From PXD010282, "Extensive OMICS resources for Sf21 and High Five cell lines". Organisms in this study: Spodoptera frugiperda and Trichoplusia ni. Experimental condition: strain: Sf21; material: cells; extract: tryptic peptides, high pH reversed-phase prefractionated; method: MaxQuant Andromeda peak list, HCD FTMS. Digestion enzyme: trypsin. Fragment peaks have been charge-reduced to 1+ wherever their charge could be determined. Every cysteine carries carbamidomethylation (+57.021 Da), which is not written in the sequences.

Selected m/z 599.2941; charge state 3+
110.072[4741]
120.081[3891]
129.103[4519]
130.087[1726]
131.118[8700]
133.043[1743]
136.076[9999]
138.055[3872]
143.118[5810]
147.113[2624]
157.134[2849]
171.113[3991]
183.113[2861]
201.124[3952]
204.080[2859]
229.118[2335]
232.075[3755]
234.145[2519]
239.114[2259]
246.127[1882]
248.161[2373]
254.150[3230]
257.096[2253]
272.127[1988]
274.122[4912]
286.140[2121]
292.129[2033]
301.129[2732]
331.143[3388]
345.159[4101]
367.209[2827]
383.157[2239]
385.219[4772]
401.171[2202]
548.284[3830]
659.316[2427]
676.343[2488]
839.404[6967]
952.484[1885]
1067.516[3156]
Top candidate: LCAVEGVDIYQYHTK (firm, 99%)
Theoretical neutral mass: 1794.8611 Da
Precursor mass error: -0.3 ppm
Explained intensity: 74%
Backbone bonds with an ion: 10 of 14
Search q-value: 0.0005
Order not fixed by the main ion series: L1-C2, V4-V7
Peak assignments: 110.072: imm H, 129.103: y1-H2O, 130.087: y1-NH3, 133.043: imm C(cam), 136.076: imm Y, 143.118: internal AV-CO, 147.113: y1, 171.113: internal AV, 201.124: internal VE-CO, 204.080: internal CA-CO, 229.118: internal VE, 232.075: internal CA, 239.114: internal HT, 246.127: a2, 248.161: y2, 274.122: b2, 286.140: internal VEG, 292.129: internal YQ, 301.129: internal YH, 331.143: internal CAV, 345.159: b3, 367.209: y3-H2O, 385.219: y3, 548.284: y4, 659.316: y5-NH3, 676.343: y5, 839.404: y6, 952.484: y7, 1067.516: y8